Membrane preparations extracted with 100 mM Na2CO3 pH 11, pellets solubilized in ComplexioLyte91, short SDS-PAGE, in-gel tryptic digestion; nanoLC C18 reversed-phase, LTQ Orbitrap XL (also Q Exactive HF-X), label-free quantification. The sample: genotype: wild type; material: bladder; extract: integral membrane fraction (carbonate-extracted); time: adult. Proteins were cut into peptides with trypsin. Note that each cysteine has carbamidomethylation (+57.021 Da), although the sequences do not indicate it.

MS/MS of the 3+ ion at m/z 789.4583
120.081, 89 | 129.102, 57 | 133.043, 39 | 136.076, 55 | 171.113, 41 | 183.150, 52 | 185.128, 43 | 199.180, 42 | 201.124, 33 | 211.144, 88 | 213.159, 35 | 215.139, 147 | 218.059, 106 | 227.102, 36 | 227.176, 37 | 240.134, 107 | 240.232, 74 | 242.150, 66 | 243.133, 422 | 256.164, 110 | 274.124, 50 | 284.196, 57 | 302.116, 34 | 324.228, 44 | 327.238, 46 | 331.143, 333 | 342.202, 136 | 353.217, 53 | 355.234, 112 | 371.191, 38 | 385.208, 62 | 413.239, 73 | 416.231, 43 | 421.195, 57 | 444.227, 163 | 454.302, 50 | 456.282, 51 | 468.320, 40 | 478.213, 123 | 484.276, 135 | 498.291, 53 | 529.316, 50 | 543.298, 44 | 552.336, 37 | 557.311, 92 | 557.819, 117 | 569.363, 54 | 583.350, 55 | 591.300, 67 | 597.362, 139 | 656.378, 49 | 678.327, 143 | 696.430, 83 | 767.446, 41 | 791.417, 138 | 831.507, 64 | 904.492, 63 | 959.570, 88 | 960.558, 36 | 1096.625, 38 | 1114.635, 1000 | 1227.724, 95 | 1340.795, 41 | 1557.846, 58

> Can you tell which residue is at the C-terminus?
Histidine, i.e. H.

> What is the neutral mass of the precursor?
Applying (m/z − 1.00728) × 3 yields 2365.353 Da.

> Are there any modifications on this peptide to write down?
No, nothing to report.

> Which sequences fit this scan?
LEVAALVLGCLIPLILSIGHQH
Reliability: almost certain

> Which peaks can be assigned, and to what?
133.043: imm. C(cam), 171.113: internal VA, 183.150: internal IP-28, 185.128: internal AL, 199.180: internal LI-28, 201.124: internal LS, 211.144: internal IP, 213.159: internal LV, 215.139: a2, 218.059: internal GC, 227.176: internal LI, 242.150: internal VAA, 243.133: b2, 256.164: internal AAL, 274.124: internal CL, 284.196: internal ALV, 324.228: internal LIP, 331.143: internal LGC, 342.202: b3, 355.234: internal VAAL, 371.191: internal EVAA, 413.239: b4, 421.195: y3, 444.227: internal LGCL, 456.282: a5, 478.213: y4, 484.276: b5, 557.819: y10^2, 569.363: a6, 591.300: y5, 597.362: b6, 678.327: y6, 696.430: b7, 791.417: y7, 904.492: y8, 1096.625: y10-18, 1114.635: y10, 1227.724: y11, 1340.795: y12, 1557.846: y14